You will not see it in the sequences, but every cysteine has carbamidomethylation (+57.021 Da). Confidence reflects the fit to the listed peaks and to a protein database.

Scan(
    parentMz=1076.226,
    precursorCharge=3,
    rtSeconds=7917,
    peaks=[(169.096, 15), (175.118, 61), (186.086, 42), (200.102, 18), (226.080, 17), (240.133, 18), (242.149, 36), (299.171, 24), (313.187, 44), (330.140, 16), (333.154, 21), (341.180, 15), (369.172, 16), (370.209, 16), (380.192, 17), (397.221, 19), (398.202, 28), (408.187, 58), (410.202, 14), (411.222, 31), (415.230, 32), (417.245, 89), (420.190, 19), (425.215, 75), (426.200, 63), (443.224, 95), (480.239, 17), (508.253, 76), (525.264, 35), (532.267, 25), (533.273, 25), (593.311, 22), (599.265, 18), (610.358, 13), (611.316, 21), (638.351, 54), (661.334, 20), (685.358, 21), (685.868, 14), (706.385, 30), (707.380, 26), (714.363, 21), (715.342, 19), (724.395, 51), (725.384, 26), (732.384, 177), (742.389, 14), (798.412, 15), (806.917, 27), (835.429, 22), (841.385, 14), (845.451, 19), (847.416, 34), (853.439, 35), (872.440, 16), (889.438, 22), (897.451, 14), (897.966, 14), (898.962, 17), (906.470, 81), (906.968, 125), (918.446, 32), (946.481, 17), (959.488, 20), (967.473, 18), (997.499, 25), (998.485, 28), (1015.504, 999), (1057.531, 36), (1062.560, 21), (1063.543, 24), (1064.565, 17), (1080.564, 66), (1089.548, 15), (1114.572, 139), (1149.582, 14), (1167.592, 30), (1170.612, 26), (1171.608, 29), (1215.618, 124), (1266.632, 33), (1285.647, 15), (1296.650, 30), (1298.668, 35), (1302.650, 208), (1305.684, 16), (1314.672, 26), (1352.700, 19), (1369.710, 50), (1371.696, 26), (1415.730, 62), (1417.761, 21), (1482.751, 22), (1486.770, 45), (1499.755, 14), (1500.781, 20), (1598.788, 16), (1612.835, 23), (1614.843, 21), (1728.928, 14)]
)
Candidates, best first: {"GQGSLPALENISFGQLQALSTVPADSLDLER": "very strong, 99%"}
Mods: none | Chemical formula: C140H228N38O49 | Share of listed intensity explained: 74% | Cleavages seen: 25 of 30 | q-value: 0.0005 | Precursor neutral mass: 3225.656 Da | Stretches of unproven order: G1-Q2, G3-S4, P6-A7, S26-L27, L29-E30
Explained peaks:
ion	m/z
internal PA	169.096
y1	175.118
b2	186.086
internal QA	200.102
b3-NH3	226.080
internal QL	242.149
internal GQL	299.171
internal LQA	313.187
b4	330.140
internal FGQ	333.154
internal QLQ	370.209
internal PALE	411.222
a5	415.230
y3	417.245
internal SFGQ	420.190
b5-H2O	425.215
b5-NH3	426.200
b5	443.224
y9(2+)	508.253
internal PALEN	525.264
y4	532.267
b7-H2O	593.311
internal PADSLD	599.265
b7	611.316
internal PALENI	638.351
b8-H2O	706.385
b8-NH3	707.380
b8	724.395
y6	732.384
b9-H2O	835.429
y7	847.416
b9	853.439
y8	918.446
b10	967.473
y9-H2O	997.499
y9-NH3	998.485
y9	1015.504
b11-H2O	1062.560
b11-NH3	1063.543
b11	1080.564
y10	1114.572
b12-H2O	1149.582
b12	1167.592
y11	1215.618
b13-H2O	1296.650
y12	1302.650
b13	1314.672
b14	1371.696
y13	1415.730
y14	1486.770
b15	1499.755
b16	1612.835
y15	1614.843

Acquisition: organism=Arabidopsis thaliana. Proteolysis was carried out with trypsin.